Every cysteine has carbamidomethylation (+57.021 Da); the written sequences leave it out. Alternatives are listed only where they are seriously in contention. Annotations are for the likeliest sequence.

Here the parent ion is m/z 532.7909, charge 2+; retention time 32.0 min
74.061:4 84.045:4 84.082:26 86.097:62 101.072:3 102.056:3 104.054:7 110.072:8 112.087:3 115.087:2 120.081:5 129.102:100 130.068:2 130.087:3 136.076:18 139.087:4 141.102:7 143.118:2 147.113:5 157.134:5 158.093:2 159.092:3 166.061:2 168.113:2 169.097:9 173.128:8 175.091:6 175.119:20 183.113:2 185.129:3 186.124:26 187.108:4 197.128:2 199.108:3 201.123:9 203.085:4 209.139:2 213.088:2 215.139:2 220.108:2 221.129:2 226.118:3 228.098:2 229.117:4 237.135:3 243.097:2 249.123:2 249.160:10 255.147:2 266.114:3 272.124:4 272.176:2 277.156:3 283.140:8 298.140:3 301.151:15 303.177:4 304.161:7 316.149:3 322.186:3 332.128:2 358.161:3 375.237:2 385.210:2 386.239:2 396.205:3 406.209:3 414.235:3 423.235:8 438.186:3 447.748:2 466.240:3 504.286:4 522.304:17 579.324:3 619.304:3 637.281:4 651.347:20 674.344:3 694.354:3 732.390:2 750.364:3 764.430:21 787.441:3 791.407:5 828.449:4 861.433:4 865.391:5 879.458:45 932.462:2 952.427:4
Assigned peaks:
m/z 175.119: y1 +R
m/z 322.186: y2 +F
m/z 423.235: y3 +T
m/z 522.304: y4 +V
m/z 651.347: y5 +E
m/z 764.430: y6 +L
m/z 879.458: y7 +D
m/z 186.124: b2 +GK
m/z 301.151: b3 +D
m/z 414.235: b4 +L
m/z 158.093: y1-NH3
m/z 406.209: y3-NH3
m/z 168.113: b2-H2O
m/z 169.097: b2-NH3
m/z 283.140: b3-H2O
m/z 199.108: b4-NH3++
m/z 386.239: a4
m/z 221.129: internal TF-CO
m/z 229.117: internal DL
m/z 249.123: internal TF
m/z 358.161: internal DLE
m/z 74.061: imm(T)
m/z 84.045: imm(E-H2O)
m/z 84.082: imm(K-NH3)
m/z 86.097: imm(L/I)
m/z 102.056: imm(E)
m/z 112.087: imm(R-NH3)
m/z 120.081: imm(F)
Best candidate: GKDLEVTFR (almost certain)
Modifications: none
Chemical formula: C47H77N13O15
Mass error: +1.0 ppm
Matched intensity: 49%
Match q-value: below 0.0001
Protein: SnoaL-like domain-containing protein (MXAN_7348, Q1CVW7)
Taxon: Myxococcus xanthus
Observed mass: 1063.567 Da
Probable second peptide in the scan: LSDLAQCMK (2+, m/z 533.26): y1 147.113, b2 201.123, b3 316.149, y3 438.186, y5 637.281, y6 750.364, y7 865.391, y8 952.427

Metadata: Sample origin: Myxococcus xanthus DK 1622. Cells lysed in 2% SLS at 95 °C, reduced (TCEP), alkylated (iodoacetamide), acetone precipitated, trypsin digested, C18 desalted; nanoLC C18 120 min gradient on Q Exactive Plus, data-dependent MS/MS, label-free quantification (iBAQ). Sample conditions: strain: DK1622 derivative. The protease used was trypsin.